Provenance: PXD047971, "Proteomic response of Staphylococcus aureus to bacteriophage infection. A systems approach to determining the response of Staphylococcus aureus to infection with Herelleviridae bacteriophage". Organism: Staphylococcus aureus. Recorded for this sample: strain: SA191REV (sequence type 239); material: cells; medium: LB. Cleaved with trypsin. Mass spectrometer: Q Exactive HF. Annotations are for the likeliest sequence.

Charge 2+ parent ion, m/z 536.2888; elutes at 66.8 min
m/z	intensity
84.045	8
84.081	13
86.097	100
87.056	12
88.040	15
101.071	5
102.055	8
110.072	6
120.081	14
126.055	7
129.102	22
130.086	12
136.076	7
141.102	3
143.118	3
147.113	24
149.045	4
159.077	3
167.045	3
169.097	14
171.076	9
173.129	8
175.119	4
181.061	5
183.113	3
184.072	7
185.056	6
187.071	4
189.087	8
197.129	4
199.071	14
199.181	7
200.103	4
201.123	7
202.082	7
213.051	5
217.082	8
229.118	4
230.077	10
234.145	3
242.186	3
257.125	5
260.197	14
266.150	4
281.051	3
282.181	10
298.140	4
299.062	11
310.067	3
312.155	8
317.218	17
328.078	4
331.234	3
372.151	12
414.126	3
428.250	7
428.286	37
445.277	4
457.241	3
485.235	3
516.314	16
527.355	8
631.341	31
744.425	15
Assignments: 147.11 y1, 260.20 y2, 331.23 y3, 428.29 y4, 527.36 y5, 230.08 b2, 129.10 y1-H2O, 130.09 y1-NH3, 242.19 y2-H2O, 213.05 b2-NH3, 328.08 b3-NH3, 414.13 b4-H2O, 87.06 a1, 202.08 a2, 282.18 int PAL, 84.08 imm K-NH3, 86.10 imm L/I, 88.04 imm D
ID: NDDSIVPALK (0.99)
Formula: C46H78N12O17
Theoretical neutral mass: 1070.5608 Da
Precursor error: +2.1 ppm
Matched intensity: 47%
Bond coverage: 6 of 9
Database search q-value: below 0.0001
Neutral mass: 1070.563 Da